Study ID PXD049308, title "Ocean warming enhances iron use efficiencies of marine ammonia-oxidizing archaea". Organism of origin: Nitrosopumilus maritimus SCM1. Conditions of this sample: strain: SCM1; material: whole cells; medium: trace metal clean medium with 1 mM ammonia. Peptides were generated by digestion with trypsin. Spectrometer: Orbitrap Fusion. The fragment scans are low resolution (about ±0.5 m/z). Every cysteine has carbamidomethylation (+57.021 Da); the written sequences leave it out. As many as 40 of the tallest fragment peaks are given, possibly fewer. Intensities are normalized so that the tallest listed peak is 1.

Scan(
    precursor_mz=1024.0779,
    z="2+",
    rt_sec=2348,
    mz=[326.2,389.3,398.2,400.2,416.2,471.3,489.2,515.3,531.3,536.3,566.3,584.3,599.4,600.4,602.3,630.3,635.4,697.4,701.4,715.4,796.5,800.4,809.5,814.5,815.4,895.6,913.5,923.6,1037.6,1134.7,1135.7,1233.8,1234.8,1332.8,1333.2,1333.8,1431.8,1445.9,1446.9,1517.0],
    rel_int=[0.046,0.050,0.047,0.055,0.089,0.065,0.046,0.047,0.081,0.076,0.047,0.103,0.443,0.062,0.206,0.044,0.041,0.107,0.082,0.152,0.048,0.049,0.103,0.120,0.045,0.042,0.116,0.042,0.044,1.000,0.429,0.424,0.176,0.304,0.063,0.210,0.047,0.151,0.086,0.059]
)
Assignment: LADSGSAIVVPNNPIPLIEK, confident
Mods: none | Theoretical neutral mass: 2046.1361 Da | Share of listed intensity explained: 83% | Protein: Uncharacterized protein (Nmar_1328, A9A2I5) | Observed mass: 2046.141 Da
Ions assigned: y3 at 389.3, a5 at 416.2, b6 at 531.3, b7-H2O at 584.3, y5 at 599.4, y5 M+1 at 600.4, b7 at 602.3, b8-H2O at 697.4, b8 at 715.4, b9-H2O at 796.5, y7 at 809.5, b9 at 814.5, b9 M+1 at 815.4, b10-H2O at 895.6, b10 at 913.5, y8 at 923.6, y9 at 1037.6, y10 at 1134.7, y10 M+1 at 1135.7, y11 at 1233.8, y11 M+1 at 1234.8, y12 at 1332.8, b15-NH3 at 1431.8, y13 at 1445.9, y13 M+1 at 1446.9, y14 at 1517.0